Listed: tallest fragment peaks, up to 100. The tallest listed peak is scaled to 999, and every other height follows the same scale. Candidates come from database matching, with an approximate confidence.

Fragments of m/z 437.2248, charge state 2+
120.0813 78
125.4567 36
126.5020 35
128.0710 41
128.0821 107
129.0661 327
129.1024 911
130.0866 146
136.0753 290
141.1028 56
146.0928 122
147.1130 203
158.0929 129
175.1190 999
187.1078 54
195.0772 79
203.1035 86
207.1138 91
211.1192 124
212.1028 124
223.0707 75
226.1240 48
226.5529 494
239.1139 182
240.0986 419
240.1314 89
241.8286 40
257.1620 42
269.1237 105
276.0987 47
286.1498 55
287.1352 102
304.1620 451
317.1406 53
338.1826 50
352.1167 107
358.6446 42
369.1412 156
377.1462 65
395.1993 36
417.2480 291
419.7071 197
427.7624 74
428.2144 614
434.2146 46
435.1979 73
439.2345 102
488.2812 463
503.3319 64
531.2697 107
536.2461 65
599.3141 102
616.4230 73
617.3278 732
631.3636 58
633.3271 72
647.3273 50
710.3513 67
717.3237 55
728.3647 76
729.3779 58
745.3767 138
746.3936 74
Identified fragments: y1 at 175.1190, y2 at 304.1620, y3 at 417.2480, y4 at 488.2812, y5 at 617.3278, y6 at 745.3767, y1-NH3 at 158.0929, y2-H2O at 286.1498, y2-NH3 at 287.1352, y5-H2O at 599.3141, y6-NH3 at 728.3647, b2-H2O at 239.1139, b2-NH3 at 240.0986, b3-NH3 at 369.1412, parent-H2O²⁺ at 428.2144
Peptide matches:
#1 QQEAIER (confidence 99%)
Chemical formula: C35H60N12O14 | Bonds covered: 6 of 6 | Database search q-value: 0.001 | Source protein: Methyl-accepting chemotaxis protein (CBS1_04290, A0ABX5QRQ1) | Residues: 303-309 | Neutral mass: 872.435 Da | Residues whose order the peaks leave open: none

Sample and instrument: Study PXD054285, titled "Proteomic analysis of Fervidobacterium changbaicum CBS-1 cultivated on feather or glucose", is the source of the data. Species of origin: Fervidobacterium changbaicum. Conditions of this sample: strain: CBS-1; genome: CP026721. The proteins underwent trypsin digestion. The instrument used was Orbitrap Exploris 480.